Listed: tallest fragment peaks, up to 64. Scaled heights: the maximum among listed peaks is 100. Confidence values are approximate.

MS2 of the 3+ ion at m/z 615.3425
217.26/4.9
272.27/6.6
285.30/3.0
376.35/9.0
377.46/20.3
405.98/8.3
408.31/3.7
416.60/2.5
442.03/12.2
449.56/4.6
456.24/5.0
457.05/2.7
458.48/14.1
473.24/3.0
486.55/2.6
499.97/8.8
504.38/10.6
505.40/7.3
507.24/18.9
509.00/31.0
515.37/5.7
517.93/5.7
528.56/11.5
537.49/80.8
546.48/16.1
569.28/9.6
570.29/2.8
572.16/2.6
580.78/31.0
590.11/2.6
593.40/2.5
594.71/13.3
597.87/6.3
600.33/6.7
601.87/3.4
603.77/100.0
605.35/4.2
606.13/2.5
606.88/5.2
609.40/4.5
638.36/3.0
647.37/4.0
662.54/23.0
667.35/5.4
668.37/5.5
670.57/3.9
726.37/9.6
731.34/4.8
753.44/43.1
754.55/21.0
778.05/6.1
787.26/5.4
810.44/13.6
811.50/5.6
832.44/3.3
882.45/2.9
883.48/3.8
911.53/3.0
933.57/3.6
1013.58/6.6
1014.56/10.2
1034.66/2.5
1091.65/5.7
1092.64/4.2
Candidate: [TMT6plex]-WTTLTTTGPSPSLPR
Estimated confidence: 99%
PTMs: a TMT 6/10/11-plex tag on the N-terminus | Calculated mass: 1843.0043 Da | Error: +0.8 ppm | Backbone bonds with an ion: 8 of 14 | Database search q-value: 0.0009 | Protein: EGF-like domain-containing protein (PAPYR_3541, A0ABQ8ULU9) | Protein positions: 224-238 | Species: Paratrimastix pyriformis | Precursor neutral mass: 1843.006 Da | Residues whose order the peaks leave open: W1-L4, P11-L13, P14-R15
Matched peaks:
272.27 y2+
377.46 y7++
405.98 y8++
456.24 y9++
507.24 y10++
509.00 b7-H2O++
517.93 b7++
537.49 b8-H2O++
546.48 b8++
569.28 y5+
570.29 y5+ iso1
594.71 b9++
600.33 b3-H2O+
731.34 b4+
753.44 y7+
754.55 y7+ iso1
810.44 y8+
811.50 y8+ iso1
832.44 b5+
911.53 y9+
933.57 b6+
1034.66 b7+
1091.65 b8+
1092.64 b8+ iso1

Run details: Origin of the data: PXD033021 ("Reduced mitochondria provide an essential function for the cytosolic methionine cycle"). The sample material stems from Paratrimastix pyriformis. Sample details: material: cells; tmt channels: differential centrifugation subcellular fractions (LOPIT). Enzyme used for proteolysis: trypsin. Spectra were acquired by CID fragmentation; the instrument was Orbitrap Fusion. Fragment m/z values are accurate only to about 0.5.